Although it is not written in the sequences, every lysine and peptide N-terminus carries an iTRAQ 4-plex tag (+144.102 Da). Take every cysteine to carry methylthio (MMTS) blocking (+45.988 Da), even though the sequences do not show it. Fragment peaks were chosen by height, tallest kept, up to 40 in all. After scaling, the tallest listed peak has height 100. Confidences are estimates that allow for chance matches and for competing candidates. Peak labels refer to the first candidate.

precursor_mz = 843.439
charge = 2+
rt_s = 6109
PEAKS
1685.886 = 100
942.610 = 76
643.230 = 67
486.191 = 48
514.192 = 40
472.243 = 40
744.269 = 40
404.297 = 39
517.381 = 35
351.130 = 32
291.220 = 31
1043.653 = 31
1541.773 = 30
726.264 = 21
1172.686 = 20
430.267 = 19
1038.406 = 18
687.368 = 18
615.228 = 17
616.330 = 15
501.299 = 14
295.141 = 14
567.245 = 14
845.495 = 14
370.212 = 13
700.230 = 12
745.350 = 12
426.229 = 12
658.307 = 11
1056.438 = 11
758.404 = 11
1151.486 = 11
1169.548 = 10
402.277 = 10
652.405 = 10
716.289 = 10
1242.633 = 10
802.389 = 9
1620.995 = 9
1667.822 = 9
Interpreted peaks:
291.22	y1 +K
404.30	y2 +L
517.38	y3 +L
942.61	y8
1043.65	y9 +T
1172.69	y10 +E
351.13	b2 +GC
514.19	b3 +Y
643.23	b4 +E
744.27	b5 +T
1056.44	b9
726.26	b5-H2O
1038.41	b9-H2O
1151.49	b10-H2O
486.19	a3
716.29	a5
1685.89	p
Plausible peptides:
  GCYETPGGTILLK 0.99
Molecular formula: C69[13C]6H124N16[15N]2O21S2 | Theoretical neutral mass: 1684.8772 Da | Cleavages seen: 8 of 12 | Protein's organism: Acidithiobacillus ferrooxidans

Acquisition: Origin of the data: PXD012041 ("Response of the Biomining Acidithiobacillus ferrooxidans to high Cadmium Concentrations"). Taxon: Acidithiobacillus ferrooxidans ATCC 53993. Sample conditions: strain: ATCC 53993; material: cells; itraq mix: control (114), adapted to 100 mM CdSO4 (115), 60 min shock in 75 mM CdSO4 (116). Proteolysis was carried out with trypsin. The measurements were made on TripleTOF 5600.